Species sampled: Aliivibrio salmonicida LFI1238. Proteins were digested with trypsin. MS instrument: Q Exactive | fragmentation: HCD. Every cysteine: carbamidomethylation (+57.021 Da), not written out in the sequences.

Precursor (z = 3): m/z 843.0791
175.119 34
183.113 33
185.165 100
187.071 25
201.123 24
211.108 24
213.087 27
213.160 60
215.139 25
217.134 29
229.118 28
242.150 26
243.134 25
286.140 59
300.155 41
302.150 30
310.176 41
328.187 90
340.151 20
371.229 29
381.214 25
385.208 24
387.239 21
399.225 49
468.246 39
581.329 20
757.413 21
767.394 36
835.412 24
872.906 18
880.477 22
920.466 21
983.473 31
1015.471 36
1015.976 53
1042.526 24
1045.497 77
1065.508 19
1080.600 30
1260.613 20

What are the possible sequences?
VLDAVGDLYM(+15.99)CGHSILGELSAYK (very strong, 99%)

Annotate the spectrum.
310.176 y2; 381.214 y3; 468.246 y4; 581.329 y5; 767.394 y7; 880.477 y8; 1080.600 y10; 872.906 y15²⁺; 1015.471 y18²⁺; 213.160 b2; 328.187 b3; 399.225 b4; 983.473 y18-CH4SO²⁺; 185.165 a2; 371.229 a4; 183.113 int SI-H2O; 187.071 int DA; 201.123 int SI; 215.139 int EL-CO; 229.118 int LD; 243.134 int EL; 286.140 int DAV; 300.155 int LDA; 385.208 int VGDL; 1015.976 y18²⁺ iso1

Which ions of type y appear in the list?
y2, y3, y4, y5, y7, y8, y10, y15 and y18.

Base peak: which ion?
m/z 185.165 represents a2, namely the first 2 residues (VL), charge 1+, minus CO.

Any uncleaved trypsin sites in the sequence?
There are none.